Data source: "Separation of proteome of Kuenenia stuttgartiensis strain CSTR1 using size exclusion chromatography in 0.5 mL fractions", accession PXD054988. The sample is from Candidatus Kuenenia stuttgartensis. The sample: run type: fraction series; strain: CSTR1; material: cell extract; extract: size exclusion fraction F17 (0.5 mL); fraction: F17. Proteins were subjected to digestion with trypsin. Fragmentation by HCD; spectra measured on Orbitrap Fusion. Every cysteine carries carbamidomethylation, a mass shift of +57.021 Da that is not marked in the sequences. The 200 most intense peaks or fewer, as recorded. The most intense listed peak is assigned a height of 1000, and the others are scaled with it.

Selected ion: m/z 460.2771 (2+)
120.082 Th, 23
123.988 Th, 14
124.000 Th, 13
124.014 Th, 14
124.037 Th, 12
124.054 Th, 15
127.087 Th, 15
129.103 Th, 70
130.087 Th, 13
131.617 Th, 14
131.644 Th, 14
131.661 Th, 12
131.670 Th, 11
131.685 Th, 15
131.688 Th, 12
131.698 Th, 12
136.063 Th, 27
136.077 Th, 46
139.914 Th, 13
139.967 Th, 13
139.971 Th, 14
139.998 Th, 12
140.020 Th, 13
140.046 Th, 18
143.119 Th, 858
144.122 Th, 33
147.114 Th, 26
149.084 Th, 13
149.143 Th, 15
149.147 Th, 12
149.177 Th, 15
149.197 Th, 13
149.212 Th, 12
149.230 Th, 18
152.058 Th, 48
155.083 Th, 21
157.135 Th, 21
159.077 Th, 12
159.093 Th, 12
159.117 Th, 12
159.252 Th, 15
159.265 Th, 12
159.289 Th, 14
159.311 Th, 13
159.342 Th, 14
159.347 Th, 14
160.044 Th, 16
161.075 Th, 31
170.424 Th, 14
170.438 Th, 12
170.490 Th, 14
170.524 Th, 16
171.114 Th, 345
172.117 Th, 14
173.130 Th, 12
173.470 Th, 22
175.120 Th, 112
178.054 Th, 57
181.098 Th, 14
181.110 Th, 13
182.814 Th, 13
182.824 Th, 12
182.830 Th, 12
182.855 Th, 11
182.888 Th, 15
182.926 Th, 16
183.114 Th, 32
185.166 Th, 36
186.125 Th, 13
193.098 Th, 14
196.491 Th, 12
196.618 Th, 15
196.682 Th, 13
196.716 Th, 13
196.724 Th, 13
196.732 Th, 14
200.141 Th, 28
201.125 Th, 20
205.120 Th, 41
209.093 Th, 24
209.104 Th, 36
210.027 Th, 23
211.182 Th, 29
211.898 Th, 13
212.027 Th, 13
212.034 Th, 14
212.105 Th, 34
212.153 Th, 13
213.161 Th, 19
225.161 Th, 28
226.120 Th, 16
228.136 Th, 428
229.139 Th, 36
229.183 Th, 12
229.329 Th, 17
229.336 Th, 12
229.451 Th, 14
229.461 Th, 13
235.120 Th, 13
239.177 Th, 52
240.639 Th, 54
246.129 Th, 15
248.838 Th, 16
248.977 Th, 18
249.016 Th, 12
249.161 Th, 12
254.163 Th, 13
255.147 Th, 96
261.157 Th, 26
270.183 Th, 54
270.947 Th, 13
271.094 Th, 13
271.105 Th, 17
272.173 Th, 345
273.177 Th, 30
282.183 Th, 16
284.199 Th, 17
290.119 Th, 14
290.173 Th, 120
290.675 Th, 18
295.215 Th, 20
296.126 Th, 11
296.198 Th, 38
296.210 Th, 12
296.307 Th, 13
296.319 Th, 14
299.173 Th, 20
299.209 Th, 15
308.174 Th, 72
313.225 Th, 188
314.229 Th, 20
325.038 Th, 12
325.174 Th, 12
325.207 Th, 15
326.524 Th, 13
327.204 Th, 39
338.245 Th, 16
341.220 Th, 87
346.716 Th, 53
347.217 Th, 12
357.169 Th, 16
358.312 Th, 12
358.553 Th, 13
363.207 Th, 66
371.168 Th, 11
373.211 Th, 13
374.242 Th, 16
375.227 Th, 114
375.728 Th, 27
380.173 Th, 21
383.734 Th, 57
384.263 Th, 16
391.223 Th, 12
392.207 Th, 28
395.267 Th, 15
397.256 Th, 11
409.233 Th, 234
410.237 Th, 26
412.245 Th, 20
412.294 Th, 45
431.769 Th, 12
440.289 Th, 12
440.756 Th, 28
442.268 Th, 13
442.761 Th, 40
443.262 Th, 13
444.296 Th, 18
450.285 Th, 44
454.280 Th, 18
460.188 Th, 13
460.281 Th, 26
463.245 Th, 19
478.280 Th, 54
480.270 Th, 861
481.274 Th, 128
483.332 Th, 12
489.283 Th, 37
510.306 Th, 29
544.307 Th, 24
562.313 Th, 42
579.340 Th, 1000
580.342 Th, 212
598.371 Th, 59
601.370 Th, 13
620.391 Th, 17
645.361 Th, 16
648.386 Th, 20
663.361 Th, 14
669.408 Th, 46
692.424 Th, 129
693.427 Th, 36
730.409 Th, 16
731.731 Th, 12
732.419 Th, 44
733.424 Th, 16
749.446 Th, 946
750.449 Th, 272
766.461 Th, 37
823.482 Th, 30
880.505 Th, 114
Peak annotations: 175.120 y1+ +R | 272.173 y2+ +P | 409.233 y3+ +H | 480.270 y4+ +A | 240.639 y4++ | 579.340 y5+ +V | 290.173 y5++ | 692.424 y6+ +L | 346.716 y6++ | 749.446 y7+ +G | 375.227 y7++ | 431.769 y8++ +L | 171.114 b2+ +GL | 228.136 b3+ +G | 341.220 b4+ +L | 440.289 b5+ +V | 648.386 b7+ +AH | 254.163 y2-H2O+ | 255.147 y2-NH3+ | 391.223 y3-H2O+ | 392.207 y3-NH3+ | 463.245 y4-NH3+ | 562.313 y5-NH3+ | 732.419 y7-NH3+ | 143.119 a2+ | 200.141 a3+ | 313.225 a4+ | 412.294 a5+ | 620.391 a7+ | 460.281 precursor++ | 181.110 int. AH-CO | 185.166 int. LV-CO | 209.104 int. AH | 213.161 int. LV | 235.120 int. HP | 270.183 int. GLV | 284.199 int. LGL | 308.174 int. VAH | 144.122 a2+ isotope | 172.117 b2+ isotope | 229.139 b3+ isotope | 273.177 y2+ isotope | 290.675 y5++ isotope | 314.229 a4+ isotope | 347.217 y6++ isotope | 375.728 y7++ isotope | 410.237 y3+ isotope | 481.274 y4+ isotope | 580.342 y5+ isotope | 693.427 y6+ isotope | 733.424 y7-NH3+ isotope | 750.449 y7+ isotope
Proposed peptides:
#1 GLGLVAHPR | very high
PTMs: none
Mass error: -0.3 ppm
Share of listed intensity explained: 71%
Bond coverage: 8 of 8
Termini: one end was not made by the enzyme
Residues whose order the peaks leave open: none